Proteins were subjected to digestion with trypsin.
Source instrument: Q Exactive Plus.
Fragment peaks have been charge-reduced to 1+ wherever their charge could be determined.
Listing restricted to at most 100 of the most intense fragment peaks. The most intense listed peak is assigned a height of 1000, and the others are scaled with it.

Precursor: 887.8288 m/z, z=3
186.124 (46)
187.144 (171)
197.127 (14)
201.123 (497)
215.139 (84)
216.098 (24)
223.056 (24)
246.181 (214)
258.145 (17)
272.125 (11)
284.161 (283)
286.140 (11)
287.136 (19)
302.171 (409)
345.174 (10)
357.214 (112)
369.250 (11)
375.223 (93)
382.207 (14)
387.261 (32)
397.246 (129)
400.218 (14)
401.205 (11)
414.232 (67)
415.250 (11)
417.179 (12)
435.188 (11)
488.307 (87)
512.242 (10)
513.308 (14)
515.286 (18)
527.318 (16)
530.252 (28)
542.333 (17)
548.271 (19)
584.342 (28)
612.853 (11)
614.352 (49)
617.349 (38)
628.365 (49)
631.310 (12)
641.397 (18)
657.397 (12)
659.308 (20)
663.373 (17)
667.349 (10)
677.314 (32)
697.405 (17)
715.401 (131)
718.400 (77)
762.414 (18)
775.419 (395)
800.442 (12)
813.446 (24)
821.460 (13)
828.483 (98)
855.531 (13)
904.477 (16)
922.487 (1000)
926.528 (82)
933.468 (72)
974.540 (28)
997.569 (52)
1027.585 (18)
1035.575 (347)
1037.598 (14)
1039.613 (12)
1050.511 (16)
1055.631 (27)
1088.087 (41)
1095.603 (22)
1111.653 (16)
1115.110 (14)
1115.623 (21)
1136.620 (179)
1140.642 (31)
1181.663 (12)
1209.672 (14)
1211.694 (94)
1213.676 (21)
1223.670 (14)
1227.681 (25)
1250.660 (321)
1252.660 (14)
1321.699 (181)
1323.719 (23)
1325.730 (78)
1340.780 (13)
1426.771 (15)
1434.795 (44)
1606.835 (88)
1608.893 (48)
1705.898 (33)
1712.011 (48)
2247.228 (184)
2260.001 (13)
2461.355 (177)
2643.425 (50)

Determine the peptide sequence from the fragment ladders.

The neutral mass calculated from the precursor m/z 887.8288 and charge 3+ is 2660.465 Da.

y series, C-terminal end first, starting from the mass of water plus a proton (19.018):
y2 246.181: +227.163 = a gap that may be K + V (this step gives no order)
y3 375.223: +129.042 = E
y4 488.307: +113.084 = L/I
y5 617.349: +129.042 = E
y6 718.400: +101.051 = T
y7 775.419: +57.019 = G
y8 922.487: +147.068 = F
y9 1035.575: +113.088 = L/I
y10 1136.620: +101.045 = T
y11 1250.660: +114.040 = N
y12 1321.699: +71.039 = A
y13 1434.795: +113.096 = L/I
y15 1606.835: +172.040 = a gap that may be D + G (this step gives no order)
y16 1705.898: +99.063 = V
y ion 2247.228: +541.330 = a gap, not read here
y ion 2461.355: +214.127 = a gap that may be L/I + T (this step gives no order)
Whole peptide (MH+) minus the last y ion: 200.12 = a gap that may be L/I + S, or T + V (this step gives no order)

b fragments, read from the N-terminus, starting with one proton (1.007):
b2 201.123: +200.116 = a gap that may be L/I + S, or T + V (this step gives no order)
b3 302.171: +101.048 = T
b4 415.250: +113.079 = L/I
b ion 715.401: +300.151 = a gap, not read here
b ion 828.483: +113.082 = L/I
b ion 1340.780: +512.297 = a gap, not read here

Across the two ladders, b 828.483 to the complement of y 1705.898: 128.10 = K

Result: {200.116}TL{300.151}LKV{172.040}LANTLFGTELE{227.163}, incomplete where a mass is shown. Leu and Ile weigh the same, so both are written L.

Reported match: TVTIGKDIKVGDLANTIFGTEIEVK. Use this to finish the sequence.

TV accounts for the 200.116 gap (calc. 200.116).
GKD accounts for the 300.151 gap (calc. 300.143).
GD accounts for the 172.040 gap (calc. 172.048).
VK accounts for the 227.163 gap (calc. 227.163).
Its calculated mass is 2660.464 Da, and the precursor gives 2660.465.

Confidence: 0.99
Peak labels: 186.124 (GK internal) | 187.144 (TI-CO internal) | 197.127 (TI-H2O internal) | 201.123 (b2) | 215.139 (TI internal) | 216.098 (NT internal) | 246.181 (y2) | 272.125 (VGD internal) | 284.161 (b3-H2O) | 286.140 (GDL internal) | 287.136 (ANT internal) | 302.171 (b3) | 357.214 (y3-H2O) | 375.223 (y3) | 387.261 (a4) | 397.246 (b4-H2O) | 400.218 (KVGD internal) | 401.205 (GTEI internal) | 414.232 (IGKD internal) | 415.250 (b4) | 435.188 (FGTE internal) | 488.307 (y4) | 614.352 (b12²⁺) | 617.349 (y5) | 697.405 (b14-H2O²⁺) | 715.401 (b7) | 718.400 (y6) | 775.419 (y7) | 828.483 (b8) | 904.477 (y8-H2O) | 922.487 (y8) | 1035.575 (y9) | 1095.603 (y20²⁺) | 1115.110 (y21-H2O²⁺) | 1136.620 (y10) | 1209.672 (b12-H2O) | 1250.660 (y11) | 1321.699 (y12) | 1340.780 (b13) | 1434.795 (y13) | 1606.835 (y15) | 1608.893 (b16-H2O) | 1705.898 (y16) | 2247.228 (y21) | 2461.355 (y23)